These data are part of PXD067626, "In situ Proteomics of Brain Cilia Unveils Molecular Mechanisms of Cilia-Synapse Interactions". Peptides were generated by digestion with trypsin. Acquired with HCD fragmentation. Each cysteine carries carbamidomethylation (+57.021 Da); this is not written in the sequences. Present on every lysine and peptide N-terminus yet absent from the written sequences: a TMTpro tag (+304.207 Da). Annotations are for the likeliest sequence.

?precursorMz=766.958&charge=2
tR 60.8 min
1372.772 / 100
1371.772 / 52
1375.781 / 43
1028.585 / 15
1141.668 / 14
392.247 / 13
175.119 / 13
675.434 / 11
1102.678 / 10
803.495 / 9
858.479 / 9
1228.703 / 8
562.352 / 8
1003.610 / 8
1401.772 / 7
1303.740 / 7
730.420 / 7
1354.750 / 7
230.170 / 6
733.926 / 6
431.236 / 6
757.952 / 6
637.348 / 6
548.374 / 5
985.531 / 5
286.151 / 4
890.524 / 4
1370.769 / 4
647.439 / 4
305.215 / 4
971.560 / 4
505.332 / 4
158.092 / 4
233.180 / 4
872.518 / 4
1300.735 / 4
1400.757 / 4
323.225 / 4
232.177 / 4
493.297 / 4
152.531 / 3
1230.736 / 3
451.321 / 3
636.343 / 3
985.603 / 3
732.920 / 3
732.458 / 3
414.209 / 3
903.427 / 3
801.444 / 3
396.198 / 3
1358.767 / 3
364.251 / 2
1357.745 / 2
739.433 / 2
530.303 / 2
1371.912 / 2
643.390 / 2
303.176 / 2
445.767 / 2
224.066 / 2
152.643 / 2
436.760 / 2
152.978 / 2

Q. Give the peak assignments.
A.
175.119: y1 +R
303.176: y2 +Q
431.236: y3 +Q
530.303: y4 +V
643.390: y5 +L
730.420: y6 +S
858.479: y7 +Q
971.560: y8 +I
1028.585: y9 +G
1141.668: y10 +L
392.247: b1 +S
505.332: b2 +L
562.352: b3 +G
675.434: b4 +I
803.495: b5 +Q
890.524: b6 +S
1003.610: b7 +L
1102.678: b8 +V
1230.736: b9 +Q
158.092: y1-NH3
286.151: y2-NH3
414.209: y3-NH3
872.518: b6-H2O
985.603: b7-H2O
364.251: a1
647.439: a4
757.952: parent-H2O^2+
305.215: cleaved tag

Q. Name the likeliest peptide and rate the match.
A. SLGIQSLVQQR
Chance of being right: 0.99

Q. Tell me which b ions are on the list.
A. b1, b2, b3, b4, b5, b6, b7, b8 and b9.

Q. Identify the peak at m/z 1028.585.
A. At m/z 1028.585: y9, corresponding to the last 9 residues (GIQSLVQQR), charge 1+.